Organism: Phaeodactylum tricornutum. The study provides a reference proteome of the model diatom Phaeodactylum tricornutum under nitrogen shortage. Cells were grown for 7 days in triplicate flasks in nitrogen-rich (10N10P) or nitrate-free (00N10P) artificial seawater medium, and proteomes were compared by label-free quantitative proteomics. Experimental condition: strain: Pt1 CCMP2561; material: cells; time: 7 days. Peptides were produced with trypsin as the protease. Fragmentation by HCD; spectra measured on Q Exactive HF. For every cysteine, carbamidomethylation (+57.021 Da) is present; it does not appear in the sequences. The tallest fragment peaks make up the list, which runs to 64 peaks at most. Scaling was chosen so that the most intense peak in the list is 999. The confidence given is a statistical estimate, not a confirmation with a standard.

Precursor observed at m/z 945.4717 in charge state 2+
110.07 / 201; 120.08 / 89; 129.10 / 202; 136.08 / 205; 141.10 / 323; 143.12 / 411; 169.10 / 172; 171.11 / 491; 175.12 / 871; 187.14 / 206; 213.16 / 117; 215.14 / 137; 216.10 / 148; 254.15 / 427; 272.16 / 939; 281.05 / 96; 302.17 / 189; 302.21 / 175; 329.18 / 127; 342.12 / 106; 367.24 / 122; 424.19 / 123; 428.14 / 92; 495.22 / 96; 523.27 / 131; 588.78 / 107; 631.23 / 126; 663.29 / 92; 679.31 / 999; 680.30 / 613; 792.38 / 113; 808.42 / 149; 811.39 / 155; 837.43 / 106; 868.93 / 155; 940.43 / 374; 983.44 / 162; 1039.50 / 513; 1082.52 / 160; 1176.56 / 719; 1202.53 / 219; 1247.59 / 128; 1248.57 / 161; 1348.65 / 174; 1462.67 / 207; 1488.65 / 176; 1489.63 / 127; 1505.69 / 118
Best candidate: not identified